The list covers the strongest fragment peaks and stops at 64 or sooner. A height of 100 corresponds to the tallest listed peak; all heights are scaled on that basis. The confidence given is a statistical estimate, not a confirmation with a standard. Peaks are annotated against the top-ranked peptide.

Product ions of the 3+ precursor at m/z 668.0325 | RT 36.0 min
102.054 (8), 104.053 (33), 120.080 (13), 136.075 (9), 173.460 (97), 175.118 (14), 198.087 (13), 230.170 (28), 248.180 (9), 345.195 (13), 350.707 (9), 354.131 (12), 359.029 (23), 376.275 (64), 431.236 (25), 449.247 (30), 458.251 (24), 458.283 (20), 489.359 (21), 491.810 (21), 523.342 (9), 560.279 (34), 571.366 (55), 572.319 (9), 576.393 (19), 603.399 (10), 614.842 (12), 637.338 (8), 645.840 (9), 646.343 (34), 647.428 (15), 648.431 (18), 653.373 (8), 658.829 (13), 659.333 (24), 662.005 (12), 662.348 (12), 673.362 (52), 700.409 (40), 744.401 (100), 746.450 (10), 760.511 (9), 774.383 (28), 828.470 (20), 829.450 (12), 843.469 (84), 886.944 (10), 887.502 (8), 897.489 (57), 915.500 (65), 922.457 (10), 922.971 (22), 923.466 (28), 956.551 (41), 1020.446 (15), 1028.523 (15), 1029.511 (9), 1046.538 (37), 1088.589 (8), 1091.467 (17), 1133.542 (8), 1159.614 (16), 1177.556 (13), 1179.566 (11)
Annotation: y1 at 175.118; y4 at 431.236; y5 at 560.279; y6 at 673.362; y7 at 744.401; y8 at 843.469; y9 at 956.551; y15^2 at 829.450; b1 at 345.195; b2 at 458.283; b3 at 571.366; b4 at 700.409; b5 at 828.470; b6 at 915.500; b7 at 1046.538; b8 at 1159.614; b6-H2O at 897.489; b7-H2O at 1028.523; b7-NH3 at 1029.511; a6 at 887.502; E immonium at 102.054; M immonium at 104.053; tag ion at 230.170
Peptide matches:
1. (+229.16)-DLIEQSMLVALEQAGR (confidence 0.99)
Formula: C83[13C]4H149N22[15N]O28S
Error: -0.5 ppm
Intensity explained: 51%
Backbone bonds with an ion: 13 of 15
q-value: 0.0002
From protein: OTU domain-containing protein 7B (OTUD7B, Q6GQQ9)
Precursor neutral mass: 2001.076 Da

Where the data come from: Sample organism: Homo sapiens. Experimental condition: material: sperm from semen; clinical group: normal. Protein digestion was performed with trypsin. Instrument used: Orbitrap Fusion. Fragmentation used: HCD.